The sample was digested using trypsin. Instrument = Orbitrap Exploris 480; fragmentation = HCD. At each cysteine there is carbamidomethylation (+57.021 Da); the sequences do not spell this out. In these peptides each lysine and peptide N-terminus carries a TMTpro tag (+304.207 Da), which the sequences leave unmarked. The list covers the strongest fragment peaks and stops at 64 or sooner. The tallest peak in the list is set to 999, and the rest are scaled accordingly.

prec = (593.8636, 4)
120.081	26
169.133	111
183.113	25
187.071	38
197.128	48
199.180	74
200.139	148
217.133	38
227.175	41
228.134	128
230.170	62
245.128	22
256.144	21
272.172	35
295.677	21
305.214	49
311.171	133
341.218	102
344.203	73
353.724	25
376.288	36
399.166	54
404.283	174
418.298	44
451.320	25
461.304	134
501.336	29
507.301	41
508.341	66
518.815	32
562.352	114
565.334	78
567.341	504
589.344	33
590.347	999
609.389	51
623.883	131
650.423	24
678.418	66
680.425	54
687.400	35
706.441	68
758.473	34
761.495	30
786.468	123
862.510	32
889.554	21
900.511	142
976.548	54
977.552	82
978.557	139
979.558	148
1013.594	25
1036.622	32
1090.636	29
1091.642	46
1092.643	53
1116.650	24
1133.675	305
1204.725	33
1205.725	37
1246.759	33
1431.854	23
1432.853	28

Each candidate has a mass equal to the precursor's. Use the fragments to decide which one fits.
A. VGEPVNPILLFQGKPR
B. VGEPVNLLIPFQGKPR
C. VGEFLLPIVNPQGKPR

Answer: B

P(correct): 99%
Marked peaks: 272.172 [y2], 761.495 [y4], 889.554 [y5], 1036.622 [y6], 518.815 [y6++], 1133.675 [y7], 567.341 [y7++], 1246.759 [y8], 623.883 [y8++], 680.425 [y9++], 404.283 [b1], 461.304 [b2], 590.347 [b3], 687.400 [b4], 786.468 [b5], 900.511 [b6], 1013.594 [b7], 1116.650 [y7-NH3], 376.288 [a1], 562.352 [a3], 758.473 [a5], 169.133 [int PV-CO], 187.071 [int GE], 197.128 [int PV], 199.180 [int LL-CO], 200.139 [int NL-CO], 217.133 [int PF-CO], 227.175 [int LL], 228.134 [int NL], 245.128 [int PF], 311.171 [int PVN], 341.218 [int NLL], 650.423 [int PVNLLI], 862.510 [int PFQGK], 120.081 [F immonium], 305.214 [tag ion]